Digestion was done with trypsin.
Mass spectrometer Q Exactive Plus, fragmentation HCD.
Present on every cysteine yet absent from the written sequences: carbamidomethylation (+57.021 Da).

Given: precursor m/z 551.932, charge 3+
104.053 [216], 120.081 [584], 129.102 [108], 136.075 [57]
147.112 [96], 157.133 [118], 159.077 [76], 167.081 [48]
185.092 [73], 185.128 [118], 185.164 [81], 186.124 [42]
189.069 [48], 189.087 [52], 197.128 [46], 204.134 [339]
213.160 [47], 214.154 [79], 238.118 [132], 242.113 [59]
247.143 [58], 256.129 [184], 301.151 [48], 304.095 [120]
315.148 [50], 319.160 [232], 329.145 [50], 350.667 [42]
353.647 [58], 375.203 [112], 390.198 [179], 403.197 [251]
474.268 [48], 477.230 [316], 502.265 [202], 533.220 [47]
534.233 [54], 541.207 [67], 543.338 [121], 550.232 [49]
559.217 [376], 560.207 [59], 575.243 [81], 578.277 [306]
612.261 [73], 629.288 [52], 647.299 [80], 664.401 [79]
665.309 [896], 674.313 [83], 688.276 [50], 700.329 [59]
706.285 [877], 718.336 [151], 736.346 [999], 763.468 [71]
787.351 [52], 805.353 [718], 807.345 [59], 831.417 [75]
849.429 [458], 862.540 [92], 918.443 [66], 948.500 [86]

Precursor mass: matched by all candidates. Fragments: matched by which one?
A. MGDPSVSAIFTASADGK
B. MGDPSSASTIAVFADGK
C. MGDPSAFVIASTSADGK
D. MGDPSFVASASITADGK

The answer is C.

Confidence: confident, 99%
Annotated peaks: immonium M at 104.053 | immonium F at 120.081 | y1-H2O at 129.102 | y1 at 147.112 | int. IA-CO at 157.133 | int. SA at 159.077 | int. PS-H2O at 167.081 | int. PS at 185.092 | int. IA at 185.128 | int. VI-CO at 185.164 | y2-H2O at 186.124 | b2 at 189.069 | int. ST at 189.087 | y2 at 204.134 | int. VI at 213.160 | int. PSA-H2O at 238.118 | int. FV at 247.143 | int. PSA at 256.129 | y3-H2O at 301.151 | b3 at 304.095 | y3 at 319.160 | y4 at 390.198 | int. PSAF at 403.197 | y5 at 477.230 | int. PSAFV at 502.265 | b6-H2O at 541.207 | b6 at 559.217 | y6 at 578.277 | y7-H2O at 647.299 | y7 at 665.309 | b7-H2O at 688.276 | b7 at 706.285 | y8-H2O at 718.336 | y8 at 736.346 | b8 at 805.353 | y9-H2O at 831.417 | y9 at 849.429 | b9 at 918.443 | y10 at 948.500